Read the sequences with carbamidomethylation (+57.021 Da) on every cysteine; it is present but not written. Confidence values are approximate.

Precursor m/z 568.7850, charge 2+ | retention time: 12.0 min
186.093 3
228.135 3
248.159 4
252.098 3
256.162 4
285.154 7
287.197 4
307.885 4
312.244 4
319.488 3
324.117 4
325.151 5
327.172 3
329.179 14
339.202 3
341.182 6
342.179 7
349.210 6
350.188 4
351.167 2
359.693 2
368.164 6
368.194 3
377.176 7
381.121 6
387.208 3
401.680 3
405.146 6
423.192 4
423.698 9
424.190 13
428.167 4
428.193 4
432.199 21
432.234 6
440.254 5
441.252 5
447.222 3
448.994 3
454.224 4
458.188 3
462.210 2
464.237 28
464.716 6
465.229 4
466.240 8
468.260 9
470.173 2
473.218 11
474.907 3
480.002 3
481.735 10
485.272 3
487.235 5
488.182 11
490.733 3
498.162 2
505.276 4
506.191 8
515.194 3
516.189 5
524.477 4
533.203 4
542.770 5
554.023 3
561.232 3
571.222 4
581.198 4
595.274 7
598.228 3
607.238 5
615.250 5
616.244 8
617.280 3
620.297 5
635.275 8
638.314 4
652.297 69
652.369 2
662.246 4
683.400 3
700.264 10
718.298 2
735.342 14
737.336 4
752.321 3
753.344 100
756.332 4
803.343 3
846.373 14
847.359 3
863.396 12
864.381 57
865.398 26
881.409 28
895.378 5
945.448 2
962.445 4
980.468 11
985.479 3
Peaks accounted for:
248.159 y2 +TK
349.210 y3 +T
464.237 y4 +D
595.274 y5 +M
652.297 y6 +G
753.344 y7 +T
377.176 y7(2+)
881.409 y8 +Q
980.468 y9 +V
490.733 y9(2+)
256.162 b3 +GVV
485.272 b5 +QT
635.275 y6-17
735.342 y7-18
368.164 y7-18(2+)
863.396 y8-18
864.381 y8-17
432.199 y8-18(2+)
962.445 y9-18
481.735 y9-18(2+)
228.135 int. VQ
329.179 int. VQT
405.146 int. TGMD
Peptide matches:
* GVVQTGMDTTK 0.99
Elemental formula: C46H81N13O18S | Cleavages seen: 8 of 10 | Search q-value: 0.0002 | Observed mass: 1135.555 Da

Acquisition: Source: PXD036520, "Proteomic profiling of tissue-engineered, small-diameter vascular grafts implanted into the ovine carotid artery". Organism of origin: Ovis aries. Proteolysis: trypsin. The measurements were made on timsTOF Pro.